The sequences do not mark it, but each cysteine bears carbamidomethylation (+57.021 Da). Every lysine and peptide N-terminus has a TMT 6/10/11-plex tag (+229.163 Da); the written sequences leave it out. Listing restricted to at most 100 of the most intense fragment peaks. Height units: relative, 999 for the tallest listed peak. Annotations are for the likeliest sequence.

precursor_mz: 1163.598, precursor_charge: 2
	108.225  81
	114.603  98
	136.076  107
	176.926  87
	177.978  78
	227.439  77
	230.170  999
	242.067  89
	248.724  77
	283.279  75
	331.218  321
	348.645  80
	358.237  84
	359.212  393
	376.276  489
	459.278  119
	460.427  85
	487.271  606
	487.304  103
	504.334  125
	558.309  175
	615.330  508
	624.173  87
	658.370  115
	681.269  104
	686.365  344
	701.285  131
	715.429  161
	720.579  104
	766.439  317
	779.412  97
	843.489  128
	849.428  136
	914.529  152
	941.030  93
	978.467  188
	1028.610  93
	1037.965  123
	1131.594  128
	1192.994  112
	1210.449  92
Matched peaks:
376.276 → y1
504.334 → y2
359.212 → b1
487.271 → b2
558.309 → b3
615.330 → b4
686.365 → b5
849.428 → b6
978.467 → b7
487.304 → y2-NH3
715.429 → y4-CH4SO
843.489 → y5-CH4SO
914.529 → y6-CH4SO
331.218 → a1
459.278 → a2
658.370 → a5
1131.594 → precursor-CH4SO++
136.076 → imm Y
230.170 → cleaved tag
Possible sequences:
* EQAGAYEEQLAQM[Oxidation]QQK (confident)
Modified residues: oxidation on M13
Elemental formula: C93[13C]8H162N24[15N]2O34S
Calculated monoisotopic mass: 2325.1677 Da
Share of listed intensity explained: 70%
Cleavages seen: 9 of 15
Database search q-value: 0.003
Order not fixed by the main ion series: E8-Q14

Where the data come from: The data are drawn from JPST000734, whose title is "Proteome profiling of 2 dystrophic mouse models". In terms of species, the sample is from Mus musculus. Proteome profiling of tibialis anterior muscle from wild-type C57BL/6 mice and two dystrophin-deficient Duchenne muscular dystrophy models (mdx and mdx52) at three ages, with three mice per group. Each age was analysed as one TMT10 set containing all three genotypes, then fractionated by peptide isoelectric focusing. Sample details: strain: C57BL/6 background; material: tibialis anterior muscle; health: mixed: healthy and Duchenne muscular dystrophy models; time: 80 weeks of age; multiplexed genotypes: wild type, mdx, mdx52 (3 mice each); fraction: IEF fraction 32. Protein cleavage by trypsin. Precursors were fragmented using HCD; instrument: Q Exactive.